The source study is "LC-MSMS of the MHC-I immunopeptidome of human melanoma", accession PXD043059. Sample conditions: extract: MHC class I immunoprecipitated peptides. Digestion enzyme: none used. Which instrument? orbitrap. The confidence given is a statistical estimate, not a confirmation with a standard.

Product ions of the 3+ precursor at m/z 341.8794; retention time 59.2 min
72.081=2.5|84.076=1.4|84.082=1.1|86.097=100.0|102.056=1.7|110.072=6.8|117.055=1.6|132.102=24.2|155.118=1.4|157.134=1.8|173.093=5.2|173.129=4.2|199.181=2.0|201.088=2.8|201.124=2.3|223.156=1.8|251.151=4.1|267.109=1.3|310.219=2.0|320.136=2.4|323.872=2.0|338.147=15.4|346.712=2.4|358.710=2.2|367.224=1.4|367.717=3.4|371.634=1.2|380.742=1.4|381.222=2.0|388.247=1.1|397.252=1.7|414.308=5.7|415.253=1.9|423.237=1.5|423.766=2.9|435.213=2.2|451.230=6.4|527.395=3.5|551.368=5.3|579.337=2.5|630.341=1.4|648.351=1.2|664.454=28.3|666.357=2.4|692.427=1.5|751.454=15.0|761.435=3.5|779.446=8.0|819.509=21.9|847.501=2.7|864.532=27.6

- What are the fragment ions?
  132.10: y1 +I, 201.09: b2 +AE, 338.15: b3 +H, 451.23: b4 +I, 666.36: b6 +KS, 779.45: b7 +L, 320.14: b3-H2O, 648.35: b6-H2O, 761.44: b7-H2O, 381.22: b7-H2O^2+, 173.09: a2, 423.24: a4, 173.13: SL-CO internal, 201.12: SL internal, 223.16: HI-CO internal, 251.15: HI internal, 267.11: EH internal, 84.08: immonium K-NH3, 86.10: immonium L/I, 102.06: immonium E, 110.07: immonium H

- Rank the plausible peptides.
  AEHIKSLLI
Confidence: secure

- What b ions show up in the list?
  b2, b3, b4, b6 and b7.

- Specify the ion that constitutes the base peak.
  For m/z 86.097, the assignment is immonium L/I: the immonium ion of leucine or isoleucine.

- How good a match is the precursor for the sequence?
  From the calculated m/z, 341.8781, an error of +3.8 ppm follows.

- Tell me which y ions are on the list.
  y1.